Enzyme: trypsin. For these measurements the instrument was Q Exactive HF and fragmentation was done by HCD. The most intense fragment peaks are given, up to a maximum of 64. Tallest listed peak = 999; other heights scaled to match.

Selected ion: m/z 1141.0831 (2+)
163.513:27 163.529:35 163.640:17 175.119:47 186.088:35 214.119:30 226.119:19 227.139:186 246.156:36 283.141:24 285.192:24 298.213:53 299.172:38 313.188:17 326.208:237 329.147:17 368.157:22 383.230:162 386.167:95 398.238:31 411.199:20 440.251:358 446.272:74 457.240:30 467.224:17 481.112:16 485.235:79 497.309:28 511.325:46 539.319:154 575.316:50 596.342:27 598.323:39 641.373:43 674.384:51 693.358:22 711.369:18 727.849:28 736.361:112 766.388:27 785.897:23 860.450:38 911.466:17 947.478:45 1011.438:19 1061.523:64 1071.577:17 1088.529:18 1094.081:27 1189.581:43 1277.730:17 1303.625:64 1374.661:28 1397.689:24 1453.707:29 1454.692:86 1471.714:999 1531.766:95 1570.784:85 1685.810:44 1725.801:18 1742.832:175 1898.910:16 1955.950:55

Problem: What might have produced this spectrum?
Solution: [+42.0106]-ALVGGVGDVPANQNSGEVESLAR
Estimated probability: 99%
Other candidates: none found

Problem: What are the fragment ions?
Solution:
y1 175.119
int AN 186.088
int VGG 214.119
b2 227.139
y2 246.156
int PAN 283.141
a3 298.213
int VGGV 313.188
b3 326.208
int GVGD 329.147
b4 383.230
int PANQ 411.199
b5 440.251
y4 446.272
a6 511.325
b6 539.319
y5 575.316
b7 596.342
y6 674.384
b8-18 693.358
b8 711.369
y14-17(2+) 727.849
y14(2+) 736.361
y15(2+) 785.897
y8 860.450
y9 947.478
y10 1061.523
y11 1189.581
y12 1303.625
y13 1374.661
y14-18 1453.707
y14-17 1454.692
y14 1471.714
y15 1570.784
y16 1685.810
y17-17 1725.801
y17 1742.832
y19 1898.910
y20 1955.950

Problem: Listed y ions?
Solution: y1, y2, y4, y5, y6, y8, y9, y10, y11, y12, y13, y14, y15, y16, y17, y19 and y20.

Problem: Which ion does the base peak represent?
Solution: m/z 1471.714: y14, the last 14 residues (PANQNSGEVESLAR), charge 1+.

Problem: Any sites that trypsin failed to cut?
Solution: None.

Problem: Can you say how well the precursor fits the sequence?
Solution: theoretical_mz=1141.0746; error=+7.5 ppm.